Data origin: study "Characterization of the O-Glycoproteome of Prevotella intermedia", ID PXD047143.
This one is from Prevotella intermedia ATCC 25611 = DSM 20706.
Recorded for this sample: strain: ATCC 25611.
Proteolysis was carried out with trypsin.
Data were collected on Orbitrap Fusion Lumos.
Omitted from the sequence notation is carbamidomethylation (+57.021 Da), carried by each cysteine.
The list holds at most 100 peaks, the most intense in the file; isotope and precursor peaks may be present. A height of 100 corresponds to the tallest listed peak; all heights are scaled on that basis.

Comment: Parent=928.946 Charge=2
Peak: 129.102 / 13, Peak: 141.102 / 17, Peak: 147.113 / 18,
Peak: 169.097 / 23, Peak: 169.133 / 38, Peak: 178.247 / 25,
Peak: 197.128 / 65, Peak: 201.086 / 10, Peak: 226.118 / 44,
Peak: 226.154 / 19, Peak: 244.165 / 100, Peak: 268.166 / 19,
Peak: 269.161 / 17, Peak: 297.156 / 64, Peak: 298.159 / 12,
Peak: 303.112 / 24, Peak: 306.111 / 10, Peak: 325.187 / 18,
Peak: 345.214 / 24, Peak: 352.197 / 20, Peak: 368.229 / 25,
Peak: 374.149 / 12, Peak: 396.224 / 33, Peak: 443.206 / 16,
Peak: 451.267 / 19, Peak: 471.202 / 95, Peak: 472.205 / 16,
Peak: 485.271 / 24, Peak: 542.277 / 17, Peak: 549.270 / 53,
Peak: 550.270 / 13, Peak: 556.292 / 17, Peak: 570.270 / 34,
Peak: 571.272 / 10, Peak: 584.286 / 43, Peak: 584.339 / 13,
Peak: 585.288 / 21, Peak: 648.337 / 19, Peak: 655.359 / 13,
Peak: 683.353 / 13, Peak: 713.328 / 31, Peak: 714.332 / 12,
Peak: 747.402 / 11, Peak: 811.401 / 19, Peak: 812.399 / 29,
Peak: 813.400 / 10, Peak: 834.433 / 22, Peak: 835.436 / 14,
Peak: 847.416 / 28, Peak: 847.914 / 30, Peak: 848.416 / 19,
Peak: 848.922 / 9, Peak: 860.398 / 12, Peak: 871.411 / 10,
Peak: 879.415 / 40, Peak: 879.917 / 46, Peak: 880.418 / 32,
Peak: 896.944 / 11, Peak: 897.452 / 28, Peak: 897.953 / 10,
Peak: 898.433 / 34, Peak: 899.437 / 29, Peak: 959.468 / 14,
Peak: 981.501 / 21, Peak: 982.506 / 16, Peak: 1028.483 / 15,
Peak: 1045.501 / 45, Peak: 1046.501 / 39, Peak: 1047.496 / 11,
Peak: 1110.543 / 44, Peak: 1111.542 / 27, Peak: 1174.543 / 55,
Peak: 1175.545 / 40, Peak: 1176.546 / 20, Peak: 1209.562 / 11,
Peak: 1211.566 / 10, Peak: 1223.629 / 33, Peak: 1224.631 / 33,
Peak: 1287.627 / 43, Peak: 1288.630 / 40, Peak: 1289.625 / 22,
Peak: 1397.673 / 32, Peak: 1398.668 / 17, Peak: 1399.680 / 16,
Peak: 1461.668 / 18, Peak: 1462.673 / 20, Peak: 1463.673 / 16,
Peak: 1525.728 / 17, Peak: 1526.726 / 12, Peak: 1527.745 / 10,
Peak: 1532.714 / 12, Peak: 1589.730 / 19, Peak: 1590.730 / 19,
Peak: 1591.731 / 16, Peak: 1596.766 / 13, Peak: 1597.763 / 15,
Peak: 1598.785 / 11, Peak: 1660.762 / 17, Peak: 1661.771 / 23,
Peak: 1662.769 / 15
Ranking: no peptide assigned
Measured neutral mass: 1855.877 Da